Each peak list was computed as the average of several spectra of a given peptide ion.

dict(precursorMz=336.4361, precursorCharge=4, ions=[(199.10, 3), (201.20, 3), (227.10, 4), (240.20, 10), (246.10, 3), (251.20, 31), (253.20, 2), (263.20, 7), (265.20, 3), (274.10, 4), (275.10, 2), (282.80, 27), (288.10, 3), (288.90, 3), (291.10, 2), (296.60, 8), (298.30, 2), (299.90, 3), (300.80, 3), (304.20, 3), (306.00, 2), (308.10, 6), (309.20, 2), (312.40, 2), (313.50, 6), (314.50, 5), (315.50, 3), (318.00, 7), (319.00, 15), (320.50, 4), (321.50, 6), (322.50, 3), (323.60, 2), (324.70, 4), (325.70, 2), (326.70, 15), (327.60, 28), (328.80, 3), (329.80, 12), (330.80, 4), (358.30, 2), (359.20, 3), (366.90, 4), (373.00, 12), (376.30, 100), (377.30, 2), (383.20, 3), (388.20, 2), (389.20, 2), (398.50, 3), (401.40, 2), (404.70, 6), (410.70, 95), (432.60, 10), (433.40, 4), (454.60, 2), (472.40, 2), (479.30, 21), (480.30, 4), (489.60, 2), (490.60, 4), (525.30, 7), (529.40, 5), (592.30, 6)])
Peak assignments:
* 246.10 = y2 +AR
* 383.20 = y3 +H
* 525.30 = y5 +AA
* 376.30 = y7(2+) +PE
* 251.20 = y7(3+)
* 432.60 = y8(2+) +L
* 373.00 = y10(3+) +HD
* 410.70 = y11(3+) +L
* 227.10 = b2 +IL
* 479.30 = b4 +HD
* 240.20 = b4(2+)
* 592.30 = b5 +L
* 296.60 = b5(2+)
* 327.60 = y6(2+) or y9(3+)
* 480.30 = b4+i
Rank 1: ILHDLPEAAHAR
Confidence in the match: 0.99
Formula: C59H95N19O17
Calculated monoisotopic mass: 1341.7153 Da
Protein match: Large ribosomal subunit protein uL3m (mrpl9, Q9P6P6)
Location: 26-37
Order taken from the database: H3-D4, P6-E7, A11-R12

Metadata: Organism of origin: Schizosaccharomyces pombe. Ions fragmented via CID. Expect fragment mass errors of up to 0.5 m/z.